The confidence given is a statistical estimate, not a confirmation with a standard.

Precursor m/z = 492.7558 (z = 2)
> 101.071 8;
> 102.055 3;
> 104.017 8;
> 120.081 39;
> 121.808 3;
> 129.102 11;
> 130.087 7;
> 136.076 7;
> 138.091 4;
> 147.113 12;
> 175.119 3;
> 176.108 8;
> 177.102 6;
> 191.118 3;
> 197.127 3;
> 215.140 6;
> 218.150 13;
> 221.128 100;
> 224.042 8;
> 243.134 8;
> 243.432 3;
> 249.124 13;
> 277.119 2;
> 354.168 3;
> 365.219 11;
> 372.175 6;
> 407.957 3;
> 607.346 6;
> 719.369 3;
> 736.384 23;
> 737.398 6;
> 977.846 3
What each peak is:
- 147.113: y1
- 218.150: y2
- 365.219: y3
- 607.346: y5
- 736.384: y6
- 249.124: b2
- 129.102: y1-H2O
- 130.087: y1-NH3
- 719.369: y6-NH3
- 221.128: a2
- 215.140: internal EL-CO
- 243.134: internal EL
- 277.119: internal FE
- 354.168: internal ELE-H2O
- 372.175: internal ELE
- 102.055: immonium E
- 120.081: immonium F
What it could be:
1) TFELEFAK: 99%
Chemical formula: C47H69N9O14; Calculated monoisotopic mass: 983.4964 Da; Precursor error: +0.7 ppm; Bonds covered: 5 of 7; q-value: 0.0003; From protein: Uncharacterized protein YozO (yozO, O31847); Measured neutral mass: 983.497 Da; Order not fixed by the main ion series: T1-F2, L4-E5

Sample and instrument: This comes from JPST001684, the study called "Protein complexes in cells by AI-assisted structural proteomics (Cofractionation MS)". Sample source (organism): Bacillus subtilis subsp. subtilis str. 168. The sample: strain: 168. Proteins were digested with trypsin. The measurements were made on Q Exactive.